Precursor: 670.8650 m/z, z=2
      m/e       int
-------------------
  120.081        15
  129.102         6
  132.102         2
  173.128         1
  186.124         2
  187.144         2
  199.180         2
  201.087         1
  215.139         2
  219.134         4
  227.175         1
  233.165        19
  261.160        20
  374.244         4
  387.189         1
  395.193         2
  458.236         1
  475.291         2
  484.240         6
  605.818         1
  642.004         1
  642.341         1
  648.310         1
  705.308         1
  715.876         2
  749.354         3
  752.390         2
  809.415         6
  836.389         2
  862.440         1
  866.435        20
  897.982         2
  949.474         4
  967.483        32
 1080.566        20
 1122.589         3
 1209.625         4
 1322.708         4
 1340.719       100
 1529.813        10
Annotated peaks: F immonium = 120.081 | y1 = 132.102 | internal-GK = 186.124 | internal-IT-28 = 187.144 | internal-LI-28 = 199.180 | internal-IT = 215.139 | y2 = 219.134 | internal-LI = 227.175 | a2 = 233.165 | b2 = 261.160 | b3 = 374.244 | b4 = 475.291 | y11^2+ = 484.240 | y8 = 752.390 | y9 = 809.415 | y10 = 866.435 | y11-18 = 949.474 | y11 = 967.483 | y12 = 1080.566 | b12 = 1122.589 | b13 = 1209.625 | p = 1340.719
Leading candidate: FLITGGGKGSGFSL, 0.99
Mods: none
Molecular formula: C62H97N15O18
Theoretical neutral mass: 1339.7136 Da
Error: +1.4 ppm
Matched intensity: 86%
Bond coverage: 7 of 13
Protein: Signal-induced proliferation-associated 1-like protein 1 (SIPA1L1, O43166)
Neutral mass: 1339.715 Da
Order taken from the database: F1-L2, G7-F12

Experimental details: The sample was taken from Homo sapiens. Conditions of this sample: run type: fraction series; strain: SK-N-MC expressing HLA-A*02:01; material: cells; health: Ewing sarcoma; treatment: untreated; extract: HLA class I peptides (bb7.2 immunoprecipitation); fraction: 10. Digestion enzyme: none used. Analysis was carried out on Orbitrap Fusion.